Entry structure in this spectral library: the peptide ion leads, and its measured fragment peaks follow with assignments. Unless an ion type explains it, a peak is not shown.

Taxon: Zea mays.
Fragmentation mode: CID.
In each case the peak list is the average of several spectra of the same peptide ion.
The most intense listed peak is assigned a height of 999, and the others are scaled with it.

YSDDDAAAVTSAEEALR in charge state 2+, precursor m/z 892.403
366.123 <41> [b3]
481.150 <97> [b4]
488.274 <70> [y4]
578.164 <87> [b5-H2O]
596.174 <223> [b5]
617.320 <98> [y5]
639.214 <77> [a6]
649.201 <159> [b6-H2O]
667.209 <262> [b6]
688.352 <165> [y6]
710.254 <86> [a7]
720.237 <117> [b7-H2O]
738.248 <355> [b7]
775.383 <400> [y7]
781.292 <81> [a8]
791.273 <114> [b8-H2O]
809.284 <373> [b8]
876.428 <999> [y8]
880.355 <45> [a9]
883.390 <186> [precursor-H2O++]
890.343 <61> [b9-H2O]
908.352 <351> [b9]
975.497 <599> [y9]
1009.399 <100> [b10]
1046.533 <535> [y10]
1117.569 <323> [y11]
1188.605 <112> [y12]
1303.636 <53> [y13]
Certainty: firm